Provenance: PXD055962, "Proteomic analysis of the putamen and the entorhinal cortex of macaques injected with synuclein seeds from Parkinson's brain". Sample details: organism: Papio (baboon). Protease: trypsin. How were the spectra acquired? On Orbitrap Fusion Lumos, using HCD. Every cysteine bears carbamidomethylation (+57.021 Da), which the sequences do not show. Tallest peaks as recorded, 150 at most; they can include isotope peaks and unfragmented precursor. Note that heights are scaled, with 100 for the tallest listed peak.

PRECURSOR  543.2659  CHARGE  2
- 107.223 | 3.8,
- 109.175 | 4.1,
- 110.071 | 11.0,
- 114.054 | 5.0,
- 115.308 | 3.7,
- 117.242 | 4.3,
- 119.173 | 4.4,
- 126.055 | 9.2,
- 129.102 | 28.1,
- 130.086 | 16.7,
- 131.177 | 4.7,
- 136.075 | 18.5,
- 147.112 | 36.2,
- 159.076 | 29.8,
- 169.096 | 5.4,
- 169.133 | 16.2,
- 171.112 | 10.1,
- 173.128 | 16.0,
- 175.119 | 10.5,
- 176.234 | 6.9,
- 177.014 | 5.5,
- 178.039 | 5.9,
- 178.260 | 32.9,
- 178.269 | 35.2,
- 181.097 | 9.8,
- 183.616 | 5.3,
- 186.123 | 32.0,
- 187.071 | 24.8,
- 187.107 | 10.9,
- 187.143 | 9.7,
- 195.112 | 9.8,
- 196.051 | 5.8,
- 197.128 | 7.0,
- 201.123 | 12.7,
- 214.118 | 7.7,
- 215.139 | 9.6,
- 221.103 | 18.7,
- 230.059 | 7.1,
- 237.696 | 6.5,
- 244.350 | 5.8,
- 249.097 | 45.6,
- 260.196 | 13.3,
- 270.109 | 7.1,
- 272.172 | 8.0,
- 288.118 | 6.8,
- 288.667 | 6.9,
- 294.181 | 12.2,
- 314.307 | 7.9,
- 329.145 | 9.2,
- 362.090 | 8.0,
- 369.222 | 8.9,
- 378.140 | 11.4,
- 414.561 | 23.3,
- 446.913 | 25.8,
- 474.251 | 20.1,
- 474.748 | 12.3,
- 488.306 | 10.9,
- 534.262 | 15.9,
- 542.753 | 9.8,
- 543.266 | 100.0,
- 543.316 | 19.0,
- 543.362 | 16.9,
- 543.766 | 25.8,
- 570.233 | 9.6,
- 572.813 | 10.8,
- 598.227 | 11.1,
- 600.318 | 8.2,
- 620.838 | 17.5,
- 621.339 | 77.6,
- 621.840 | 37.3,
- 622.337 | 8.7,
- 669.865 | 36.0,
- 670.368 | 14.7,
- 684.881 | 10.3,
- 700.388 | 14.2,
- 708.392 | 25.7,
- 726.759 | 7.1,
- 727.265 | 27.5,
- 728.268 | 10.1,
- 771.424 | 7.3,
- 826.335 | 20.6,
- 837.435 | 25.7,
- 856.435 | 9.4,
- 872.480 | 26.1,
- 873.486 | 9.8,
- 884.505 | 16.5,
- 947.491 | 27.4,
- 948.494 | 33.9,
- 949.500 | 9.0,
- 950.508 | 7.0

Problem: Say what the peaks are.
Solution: 147.112: y1 +K, 260.196: y2 +L, 488.306: y4 +EV, 708.392: y6 +GY, 837.435: y7 +E, 249.097: b2 +[-17.0265]-QH, 378.140: b3 +E, 598.227: b5 +GY, 727.265: b6 +E, 826.335: b7 +V, 129.102: y1-H2O, 130.086: y1-NH3, 221.103: a2, 570.233: a5, 534.262: p-H2O²⁺, 543.266: p²⁺, 110.071: imm. H, 136.075: imm. Y, 543.766: p²⁺+i, 728.268: b6+i

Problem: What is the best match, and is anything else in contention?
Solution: [-17.0265]-QHEGYEVLK (0.99)

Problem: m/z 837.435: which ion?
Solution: m/z 837.435 corresponds to y7, i.e. the last 7 residues (EGYEVLK), charge 1+.

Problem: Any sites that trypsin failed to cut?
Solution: There are none.

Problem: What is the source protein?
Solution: Complement C1q like 3 (C1QL3, A0A096P3L5, Papio anubis), residues 136 to 144.

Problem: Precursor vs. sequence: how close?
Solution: Compared with the calculated m/z (543.2667), the error amounts to -1.5 ppm.